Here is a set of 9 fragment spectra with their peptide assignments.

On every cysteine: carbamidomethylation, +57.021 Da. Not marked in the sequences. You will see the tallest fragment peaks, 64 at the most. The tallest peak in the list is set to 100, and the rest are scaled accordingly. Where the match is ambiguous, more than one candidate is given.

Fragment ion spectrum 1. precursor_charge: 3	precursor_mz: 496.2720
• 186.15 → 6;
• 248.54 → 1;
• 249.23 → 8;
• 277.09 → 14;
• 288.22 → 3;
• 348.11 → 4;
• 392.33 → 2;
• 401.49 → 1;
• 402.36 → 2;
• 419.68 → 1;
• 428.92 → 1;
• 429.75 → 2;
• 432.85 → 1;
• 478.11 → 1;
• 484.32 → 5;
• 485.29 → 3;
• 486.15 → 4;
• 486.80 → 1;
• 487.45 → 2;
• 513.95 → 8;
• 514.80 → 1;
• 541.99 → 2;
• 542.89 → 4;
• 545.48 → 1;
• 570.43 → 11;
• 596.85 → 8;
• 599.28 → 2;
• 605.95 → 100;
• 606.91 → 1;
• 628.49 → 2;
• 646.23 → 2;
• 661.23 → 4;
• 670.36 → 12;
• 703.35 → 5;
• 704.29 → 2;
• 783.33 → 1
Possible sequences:
* FEALGWHTIWVK (confidence 99%)
PTMs: none | Elemental formula: C74H103N17O16 | Intensity explained: 72%
Assignments:
513.95 y8++
570.43 y9++
605.95 y10++
670.36 y11++
277.09 b2
348.11 b3
596.85 y10-H2O++
249.23 a2

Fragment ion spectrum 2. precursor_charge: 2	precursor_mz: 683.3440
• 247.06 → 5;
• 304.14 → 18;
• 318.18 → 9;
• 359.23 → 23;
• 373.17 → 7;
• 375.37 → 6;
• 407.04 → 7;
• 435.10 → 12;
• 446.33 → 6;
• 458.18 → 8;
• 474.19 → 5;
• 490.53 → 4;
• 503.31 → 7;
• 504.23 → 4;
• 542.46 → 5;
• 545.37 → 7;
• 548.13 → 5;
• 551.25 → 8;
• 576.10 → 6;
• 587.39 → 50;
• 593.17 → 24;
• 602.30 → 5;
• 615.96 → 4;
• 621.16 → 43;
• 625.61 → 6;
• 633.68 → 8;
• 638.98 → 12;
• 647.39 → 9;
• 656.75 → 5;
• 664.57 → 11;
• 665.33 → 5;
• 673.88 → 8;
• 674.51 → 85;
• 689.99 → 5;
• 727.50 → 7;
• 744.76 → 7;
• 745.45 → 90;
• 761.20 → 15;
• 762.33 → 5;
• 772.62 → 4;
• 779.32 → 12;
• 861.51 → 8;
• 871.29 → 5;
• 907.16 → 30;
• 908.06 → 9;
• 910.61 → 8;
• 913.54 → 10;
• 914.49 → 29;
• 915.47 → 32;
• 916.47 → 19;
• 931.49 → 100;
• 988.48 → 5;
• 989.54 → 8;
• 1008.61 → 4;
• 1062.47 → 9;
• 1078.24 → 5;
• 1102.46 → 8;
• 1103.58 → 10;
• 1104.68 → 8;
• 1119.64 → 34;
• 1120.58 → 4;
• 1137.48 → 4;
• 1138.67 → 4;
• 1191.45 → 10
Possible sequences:
* VFGMWASPMAIR (confidence 99%)
PTMs: none | Elemental formula: C63H96N16O14S2 | Intensity explained: 57%
Assignments:
359.23 y3
587.39 y5
745.45 y7
373.17 y7++
931.49 y8
1062.47 y9
1119.64 y10
247.06 b2
304.14 b3
435.10 b4
621.16 b5
779.32 b7
1191.45 b11
727.50 y7-H2O
913.54 y8-H2O
914.49 y8-NH3
1102.46 y10-NH3
551.25 y10-H2O++
761.20 b7-H2O
989.54 b9-H2O
593.17 a5
762.33 b7-H2O 13C
1120.58 y10 13C

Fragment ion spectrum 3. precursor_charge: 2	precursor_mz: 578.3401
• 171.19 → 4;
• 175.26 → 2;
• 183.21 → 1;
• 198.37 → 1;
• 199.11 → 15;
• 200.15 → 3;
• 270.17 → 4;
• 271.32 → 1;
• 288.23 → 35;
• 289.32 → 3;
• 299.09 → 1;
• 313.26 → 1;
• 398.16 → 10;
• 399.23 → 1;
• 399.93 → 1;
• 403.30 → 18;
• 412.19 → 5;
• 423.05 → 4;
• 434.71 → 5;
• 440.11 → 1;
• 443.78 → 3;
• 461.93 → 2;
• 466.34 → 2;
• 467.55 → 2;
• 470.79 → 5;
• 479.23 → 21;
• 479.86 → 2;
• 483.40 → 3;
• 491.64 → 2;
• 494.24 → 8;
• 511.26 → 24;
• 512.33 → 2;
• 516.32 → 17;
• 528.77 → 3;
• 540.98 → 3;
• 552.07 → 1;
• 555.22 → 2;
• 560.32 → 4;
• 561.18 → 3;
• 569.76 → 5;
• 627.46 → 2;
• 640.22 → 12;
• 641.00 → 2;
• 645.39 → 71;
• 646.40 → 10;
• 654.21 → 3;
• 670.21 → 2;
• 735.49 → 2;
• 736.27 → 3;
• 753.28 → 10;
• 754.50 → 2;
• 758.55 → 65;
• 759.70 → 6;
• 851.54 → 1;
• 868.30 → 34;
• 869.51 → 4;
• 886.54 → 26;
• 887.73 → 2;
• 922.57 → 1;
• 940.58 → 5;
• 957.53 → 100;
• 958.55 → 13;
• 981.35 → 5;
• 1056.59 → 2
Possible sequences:
* VVAQIELDLR (confidence 99%)
PTMs: none | Elemental formula: C51H90N14O16 | Intensity explained: 86%
Assignments:
175.26 y1
288.23 y2
403.30 y3
516.32 y4
645.39 y5
758.55 y6
886.54 y7
443.78 y7++
957.53 y8
479.23 y8++
528.77 y9++
199.11 b2
398.16 b4
511.26 b5
640.22 b6
753.28 b7
868.30 b8
981.35 b9
627.46 y5-H2O
940.58 y8-NH3
494.24 b5-NH3
735.49 b7-H2O
736.27 b7-NH3
171.19 a2
483.40 a5
399.23 b4 13C
512.33 b5 13C
646.40 y5 13C
759.70 y6 13C
887.73 y7 13C
958.55 y8 13C

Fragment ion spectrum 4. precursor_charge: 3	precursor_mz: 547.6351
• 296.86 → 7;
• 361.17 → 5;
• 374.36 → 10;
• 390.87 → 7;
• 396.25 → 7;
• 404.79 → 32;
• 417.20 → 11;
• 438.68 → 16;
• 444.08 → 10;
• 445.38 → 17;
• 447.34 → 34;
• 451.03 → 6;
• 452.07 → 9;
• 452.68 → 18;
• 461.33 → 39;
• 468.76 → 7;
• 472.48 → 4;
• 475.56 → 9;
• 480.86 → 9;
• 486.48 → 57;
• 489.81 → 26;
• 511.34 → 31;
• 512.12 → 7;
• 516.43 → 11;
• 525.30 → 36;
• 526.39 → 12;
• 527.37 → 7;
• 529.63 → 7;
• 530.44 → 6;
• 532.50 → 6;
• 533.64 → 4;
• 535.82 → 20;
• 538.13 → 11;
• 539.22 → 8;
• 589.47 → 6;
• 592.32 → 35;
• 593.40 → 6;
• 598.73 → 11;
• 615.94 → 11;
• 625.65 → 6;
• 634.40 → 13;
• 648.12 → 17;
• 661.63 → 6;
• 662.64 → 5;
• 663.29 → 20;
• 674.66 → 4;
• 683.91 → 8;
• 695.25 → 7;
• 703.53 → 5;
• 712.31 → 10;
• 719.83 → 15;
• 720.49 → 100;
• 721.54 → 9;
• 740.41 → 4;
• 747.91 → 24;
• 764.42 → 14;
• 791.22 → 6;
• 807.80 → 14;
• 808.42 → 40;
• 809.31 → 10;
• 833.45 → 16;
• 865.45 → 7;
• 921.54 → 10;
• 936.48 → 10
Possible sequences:
* ISVHNEQLGAFAVQK (confidence 99%)
PTMs: none | Elemental formula: C73H117N21O22 | Intensity explained: 53%
Assignments:
374.36 y3
445.38 y4
592.32 y5
296.86 y5++
663.29 y6
720.49 y7
833.45 y8
417.20 y8++
764.42 y14++
808.42 b7
404.79 b7++
921.54 b8
461.33 b8++
489.81 b9++
525.30 b10++
598.73 b11++
634.40 b12++
683.91 b13++
747.91 b14++
516.43 b10-H2O++
593.40 y5 13C
721.54 y7 13C
809.31 b7 13C

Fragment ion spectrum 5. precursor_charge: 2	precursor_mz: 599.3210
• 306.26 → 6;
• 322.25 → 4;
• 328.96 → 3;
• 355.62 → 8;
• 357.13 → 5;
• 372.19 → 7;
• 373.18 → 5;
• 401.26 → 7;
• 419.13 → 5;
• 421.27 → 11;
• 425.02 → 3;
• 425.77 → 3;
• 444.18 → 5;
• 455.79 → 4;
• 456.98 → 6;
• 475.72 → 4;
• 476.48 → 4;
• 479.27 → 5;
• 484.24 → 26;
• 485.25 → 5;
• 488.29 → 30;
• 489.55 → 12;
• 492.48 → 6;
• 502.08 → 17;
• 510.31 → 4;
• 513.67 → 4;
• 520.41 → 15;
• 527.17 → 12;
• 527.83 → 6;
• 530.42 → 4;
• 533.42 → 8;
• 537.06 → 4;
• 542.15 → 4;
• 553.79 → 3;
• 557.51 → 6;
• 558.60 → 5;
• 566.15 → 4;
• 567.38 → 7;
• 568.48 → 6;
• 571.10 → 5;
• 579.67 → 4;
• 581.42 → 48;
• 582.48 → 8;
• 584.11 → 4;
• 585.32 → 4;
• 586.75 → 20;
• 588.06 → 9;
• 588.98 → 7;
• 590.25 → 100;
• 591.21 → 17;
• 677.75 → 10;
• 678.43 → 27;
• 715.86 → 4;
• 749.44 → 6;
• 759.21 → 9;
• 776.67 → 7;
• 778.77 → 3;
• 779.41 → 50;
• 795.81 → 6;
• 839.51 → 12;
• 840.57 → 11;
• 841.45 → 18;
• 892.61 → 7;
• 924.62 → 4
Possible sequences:
* FGTITSAVVM[+15.9949]R (confidence 99%)
PTMs: oxidation on M10 | Elemental formula: C52H88N14O16S | Intensity explained: 33%
Assignments:
322.25 y2
421.27 y3
779.41 y7
892.61 y8
306.26 b3
401.26 b4-H2O
520.41 y4 or b5
678.43 y6 or b7
590.25 parent-H2O++

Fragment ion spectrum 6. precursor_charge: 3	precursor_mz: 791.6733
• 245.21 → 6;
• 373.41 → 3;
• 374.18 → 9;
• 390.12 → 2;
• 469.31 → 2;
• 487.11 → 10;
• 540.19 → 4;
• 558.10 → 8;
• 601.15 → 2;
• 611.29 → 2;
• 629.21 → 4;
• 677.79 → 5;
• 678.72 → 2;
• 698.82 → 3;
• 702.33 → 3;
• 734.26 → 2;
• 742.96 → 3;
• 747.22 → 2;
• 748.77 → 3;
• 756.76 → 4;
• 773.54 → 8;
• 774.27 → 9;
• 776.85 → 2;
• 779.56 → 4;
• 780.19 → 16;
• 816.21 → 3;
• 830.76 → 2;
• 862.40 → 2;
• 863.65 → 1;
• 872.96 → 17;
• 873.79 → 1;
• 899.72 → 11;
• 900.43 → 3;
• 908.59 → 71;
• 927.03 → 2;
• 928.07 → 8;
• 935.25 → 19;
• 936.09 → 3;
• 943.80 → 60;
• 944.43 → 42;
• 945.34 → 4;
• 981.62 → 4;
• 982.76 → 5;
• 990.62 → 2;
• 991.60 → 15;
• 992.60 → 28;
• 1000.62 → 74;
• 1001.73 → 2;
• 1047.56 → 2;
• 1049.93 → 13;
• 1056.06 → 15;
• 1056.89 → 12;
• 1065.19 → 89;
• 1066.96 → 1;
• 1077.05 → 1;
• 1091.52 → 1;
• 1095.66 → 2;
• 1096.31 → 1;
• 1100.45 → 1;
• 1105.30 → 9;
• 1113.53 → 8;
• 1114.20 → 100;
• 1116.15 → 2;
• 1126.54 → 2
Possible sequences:
* DEELAANYLLDHGHEFEDQQ (confidence 99%)
PTMs: none | Elemental formula: C102H145N27O39 | Intensity explained: 75%
Assignments:
677.79 y11++
872.96 y14++
908.59 y15++
943.80 y16++
1000.62 y17++
1065.19 y18++
245.21 b2
374.18 b3
487.11 b4
629.21 b6
928.07 b16++
992.60 b17++
1049.93 b18++
1114.20 b19++
1056.06 y18-H2O++
469.31 b4-H2O
540.19 b5-H2O
558.10 b5 or b10-H2O++
899.72 y15-H2O++ or y15-NH3++
935.25 y16-H2O++ or y16-NH3++
991.60 y17-H2O++ or a9

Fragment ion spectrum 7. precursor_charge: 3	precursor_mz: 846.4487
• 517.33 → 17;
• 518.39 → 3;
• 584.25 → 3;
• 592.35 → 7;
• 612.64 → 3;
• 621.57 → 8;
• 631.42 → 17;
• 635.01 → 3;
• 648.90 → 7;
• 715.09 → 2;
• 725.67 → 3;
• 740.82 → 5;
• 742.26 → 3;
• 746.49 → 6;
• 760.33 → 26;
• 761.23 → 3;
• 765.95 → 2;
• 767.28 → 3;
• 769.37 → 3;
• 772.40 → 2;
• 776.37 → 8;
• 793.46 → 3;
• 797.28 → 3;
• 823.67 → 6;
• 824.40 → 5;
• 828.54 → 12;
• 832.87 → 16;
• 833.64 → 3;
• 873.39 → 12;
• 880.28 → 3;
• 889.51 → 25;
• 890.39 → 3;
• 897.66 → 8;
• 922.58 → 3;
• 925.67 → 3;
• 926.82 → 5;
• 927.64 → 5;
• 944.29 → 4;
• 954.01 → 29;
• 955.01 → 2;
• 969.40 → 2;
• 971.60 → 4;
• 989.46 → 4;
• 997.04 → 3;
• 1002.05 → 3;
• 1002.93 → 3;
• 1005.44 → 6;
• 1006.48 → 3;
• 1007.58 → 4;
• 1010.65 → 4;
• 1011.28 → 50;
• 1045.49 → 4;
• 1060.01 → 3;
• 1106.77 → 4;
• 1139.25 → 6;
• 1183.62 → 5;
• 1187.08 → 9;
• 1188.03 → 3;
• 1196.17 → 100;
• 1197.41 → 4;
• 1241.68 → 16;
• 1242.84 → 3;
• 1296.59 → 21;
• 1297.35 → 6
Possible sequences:
* IAEFHTELELLPVTALENPCIK (confidence 99%)
PTMs: only the fixed ones | Elemental formula: C115H185N27O35S | Intensity explained: 69%
Assignments:
517.33 y4
631.42 y5
760.33 y6
873.39 y7
1045.49 y9
1241.68 y11
621.57 y11++
828.54 b7
1183.62 b10
1296.59 b11
648.90 b11++
832.87 b15++
889.51 b16++
954.01 b17++
1011.28 b18++
1196.17 b21++
1187.08 b21-H2O++
518.39 y4 13C
761.23 y6 13C
1242.84 y11 13C

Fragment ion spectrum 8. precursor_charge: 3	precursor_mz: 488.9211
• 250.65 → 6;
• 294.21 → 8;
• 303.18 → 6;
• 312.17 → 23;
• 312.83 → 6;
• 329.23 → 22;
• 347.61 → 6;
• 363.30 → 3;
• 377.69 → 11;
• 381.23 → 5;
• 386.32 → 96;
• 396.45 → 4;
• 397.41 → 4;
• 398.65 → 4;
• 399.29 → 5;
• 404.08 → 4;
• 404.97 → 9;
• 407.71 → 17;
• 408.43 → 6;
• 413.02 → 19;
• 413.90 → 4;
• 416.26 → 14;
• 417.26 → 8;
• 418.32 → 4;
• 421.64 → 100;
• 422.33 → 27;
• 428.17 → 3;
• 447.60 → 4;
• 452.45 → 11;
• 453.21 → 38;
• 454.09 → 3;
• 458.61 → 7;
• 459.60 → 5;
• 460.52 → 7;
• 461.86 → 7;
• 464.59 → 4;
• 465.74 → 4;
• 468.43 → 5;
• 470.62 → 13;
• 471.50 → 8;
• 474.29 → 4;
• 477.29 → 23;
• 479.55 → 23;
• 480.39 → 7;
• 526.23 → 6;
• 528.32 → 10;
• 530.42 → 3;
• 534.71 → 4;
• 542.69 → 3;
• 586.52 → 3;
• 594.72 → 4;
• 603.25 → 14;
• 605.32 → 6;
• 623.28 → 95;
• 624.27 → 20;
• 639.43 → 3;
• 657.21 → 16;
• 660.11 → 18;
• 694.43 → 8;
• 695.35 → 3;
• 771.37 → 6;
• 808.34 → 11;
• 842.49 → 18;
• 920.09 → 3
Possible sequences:
* RHSFENAPEHLK (confidence 99%)
PTMs: none | Elemental formula: C64H97N21O19 | Intensity explained: 59%
Assignments:
623.28 y5
312.17 y5++
694.43 y6
808.34 y7
404.97 y7++
586.52 y10++
294.21 b2
381.23 b3
528.32 b4
657.21 b5
329.23 b5++
771.37 b6
386.32 b6++
842.49 b7
421.64 b7++
470.62 b8++
603.25 b10++
660.11 b11++
605.32 y5-H2O
624.27 y5 13C
695.35 y6 13C

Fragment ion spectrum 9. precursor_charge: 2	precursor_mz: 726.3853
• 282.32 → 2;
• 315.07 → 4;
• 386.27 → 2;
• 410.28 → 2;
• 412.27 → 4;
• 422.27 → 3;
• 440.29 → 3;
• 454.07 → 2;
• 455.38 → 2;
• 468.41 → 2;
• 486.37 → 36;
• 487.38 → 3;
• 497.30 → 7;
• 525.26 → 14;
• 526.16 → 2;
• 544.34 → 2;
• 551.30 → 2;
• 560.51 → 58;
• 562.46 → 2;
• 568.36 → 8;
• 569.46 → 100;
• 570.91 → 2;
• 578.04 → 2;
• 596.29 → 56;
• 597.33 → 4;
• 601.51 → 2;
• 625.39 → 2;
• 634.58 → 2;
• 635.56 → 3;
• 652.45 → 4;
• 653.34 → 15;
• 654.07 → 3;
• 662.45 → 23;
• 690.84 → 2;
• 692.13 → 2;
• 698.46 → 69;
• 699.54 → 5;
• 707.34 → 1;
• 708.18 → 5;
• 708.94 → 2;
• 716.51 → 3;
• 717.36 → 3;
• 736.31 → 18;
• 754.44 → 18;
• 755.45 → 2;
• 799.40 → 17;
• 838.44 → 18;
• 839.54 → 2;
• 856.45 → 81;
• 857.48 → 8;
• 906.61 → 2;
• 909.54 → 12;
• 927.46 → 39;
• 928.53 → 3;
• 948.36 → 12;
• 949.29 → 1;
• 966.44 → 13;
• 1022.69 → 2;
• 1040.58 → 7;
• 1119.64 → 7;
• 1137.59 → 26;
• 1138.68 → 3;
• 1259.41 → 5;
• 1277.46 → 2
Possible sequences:
* AGWPIAGTPDPTLR (confidence 99%)
PTMs: none | Elemental formula: C66H102N18O19 | Intensity explained: 91%
Assignments:
486.37 y4
698.46 y6
799.40 y7
856.45 y8
927.46 y9
1040.58 y10
1137.59 y11
569.46 y11++
662.45 y12++
315.07 b3
412.27 b4
525.26 b5
596.29 b6
653.34 b7
754.44 b8
966.44 b10
468.41 y4-H2O
838.44 y8-H2O
909.54 y9-H2O
1119.64 y11-H2O
560.51 y11-H2O++
736.31 b8-H2O
948.36 b10-H2O
497.30 a5
568.36 a6
625.39 a7
487.38 y4 13C
526.16 b5 13C
597.33 b6 13C
699.54 y6 13C
755.45 b8 13C
839.54 y8-H2O 13C
857.48 y8 13C
928.53 y9 13C
949.29 b10-H2O 13C
1138.68 y11 13C

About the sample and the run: Sampled organism(s): Oryza sativa. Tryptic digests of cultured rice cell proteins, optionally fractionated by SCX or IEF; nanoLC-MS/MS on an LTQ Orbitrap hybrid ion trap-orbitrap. The enzyme used for digestion was trypsin. The experiment used LTQ Orbitrap as its mass spectrometer. MS2 resolution: low (0.5 m/z tolerance).